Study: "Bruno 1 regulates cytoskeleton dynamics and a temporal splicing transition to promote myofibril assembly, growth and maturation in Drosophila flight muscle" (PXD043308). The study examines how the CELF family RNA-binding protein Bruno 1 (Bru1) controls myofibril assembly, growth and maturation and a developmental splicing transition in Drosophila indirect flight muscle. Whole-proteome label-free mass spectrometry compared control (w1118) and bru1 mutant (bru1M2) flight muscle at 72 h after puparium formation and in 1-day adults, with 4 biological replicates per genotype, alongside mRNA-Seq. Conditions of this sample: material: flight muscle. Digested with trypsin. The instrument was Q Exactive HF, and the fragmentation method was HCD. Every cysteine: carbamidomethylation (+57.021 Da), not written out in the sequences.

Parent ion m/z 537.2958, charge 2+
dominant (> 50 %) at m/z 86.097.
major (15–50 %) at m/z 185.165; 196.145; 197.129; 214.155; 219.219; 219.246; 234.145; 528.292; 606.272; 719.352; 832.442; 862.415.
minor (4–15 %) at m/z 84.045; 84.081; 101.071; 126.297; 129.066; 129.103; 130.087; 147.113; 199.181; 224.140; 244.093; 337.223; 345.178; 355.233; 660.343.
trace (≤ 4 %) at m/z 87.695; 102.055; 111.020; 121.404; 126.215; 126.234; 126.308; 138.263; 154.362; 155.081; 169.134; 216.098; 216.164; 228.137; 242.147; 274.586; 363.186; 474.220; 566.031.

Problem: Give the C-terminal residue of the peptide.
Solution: Lysine [K].

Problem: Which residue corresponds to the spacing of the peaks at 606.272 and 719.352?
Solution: The separation is 113.080, consistent with leucine or isoleucine (L/I) at residue mass 113.084.

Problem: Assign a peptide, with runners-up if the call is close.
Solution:
  QILLNEESK	99%

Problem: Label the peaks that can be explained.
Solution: 147.113: y1, 234.145: y2, 363.186: y3, 606.272: y5, 719.352: y6, 832.442: y7, 242.147: b2, 355.233: b3, 129.103: y1-H2O, 130.087: y1-NH3, 345.178: y3-H2O, 474.220: y4-H2O, 224.140: b2-H2O, 337.223: b3-H2O, 101.071: a1, 214.155: a2, 528.292: parent-H2O^2+, 216.098: internal NE-CO, 244.093: internal NE, 84.045: imm E-H2O, 84.081: imm K-NH3, 86.097: imm L/I, 102.055: imm E

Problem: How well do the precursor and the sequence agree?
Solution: The calculated value is m/z 537.2955, and the resulting error is +0.6 ppm.

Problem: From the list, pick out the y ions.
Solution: y1, y2, y3, y5, y6 and y7.